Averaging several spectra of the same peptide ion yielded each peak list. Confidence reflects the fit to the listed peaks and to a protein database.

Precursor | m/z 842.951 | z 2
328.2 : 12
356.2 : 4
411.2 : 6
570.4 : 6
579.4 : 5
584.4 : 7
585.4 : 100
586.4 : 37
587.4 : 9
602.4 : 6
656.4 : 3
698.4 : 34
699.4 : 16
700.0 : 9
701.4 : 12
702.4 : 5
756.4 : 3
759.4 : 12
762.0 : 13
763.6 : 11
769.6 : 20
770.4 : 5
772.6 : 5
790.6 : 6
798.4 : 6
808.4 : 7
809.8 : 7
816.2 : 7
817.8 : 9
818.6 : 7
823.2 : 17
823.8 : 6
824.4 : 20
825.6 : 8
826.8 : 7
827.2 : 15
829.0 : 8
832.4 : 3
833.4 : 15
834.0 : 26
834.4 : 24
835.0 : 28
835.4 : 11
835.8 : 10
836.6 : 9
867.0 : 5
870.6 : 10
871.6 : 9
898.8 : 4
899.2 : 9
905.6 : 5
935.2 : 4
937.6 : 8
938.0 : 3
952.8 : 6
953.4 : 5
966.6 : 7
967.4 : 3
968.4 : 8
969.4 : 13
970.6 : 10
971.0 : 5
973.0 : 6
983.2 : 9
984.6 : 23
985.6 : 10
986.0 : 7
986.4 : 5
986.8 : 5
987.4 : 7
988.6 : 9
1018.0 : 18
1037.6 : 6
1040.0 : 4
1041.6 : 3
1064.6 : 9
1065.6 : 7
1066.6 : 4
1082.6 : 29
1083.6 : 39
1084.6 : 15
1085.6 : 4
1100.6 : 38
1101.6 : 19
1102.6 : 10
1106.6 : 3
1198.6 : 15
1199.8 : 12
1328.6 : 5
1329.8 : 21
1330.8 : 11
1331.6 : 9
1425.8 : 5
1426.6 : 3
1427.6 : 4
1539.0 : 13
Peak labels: 585.4 y5, 698.4 y6, 769.6 y7, 870.6 y8, 984.6 y9, 1083.6 y10, 1198.6 y11, 1329.8 y12, 356.2 b5, 602.4 b7, 701.4 b8, 987.4 b11, 1100.6 b12, 1425.8 b15, 1539.0 b16, 966.6 y9-H2O, 584.4 b7-H2O, 798.4 b9-NH3, 969.4 b11-H2O, 1082.6 b12-H2O, 328.2 a5, 834.0 p-H2O++, 586.4 y5 iso1, 699.4 y6 iso1, 702.4 b8 iso1, 770.4 y7 iso1, 967.4 y9-H2O iso1, 985.6 y9 iso1, 1084.6 y10 iso1, 1101.6 b12 iso1, 1330.8 y12 iso1
Putative IDs:
* AAGGVMDVNTALPEVLK 99%
Molecular formula: C73H125N19O24S
Bond coverage: 10 of 16

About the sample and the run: Taxon: Danio rerio. Acquired with CID fragmentation. Fragment tolerance: 0.5 m/z.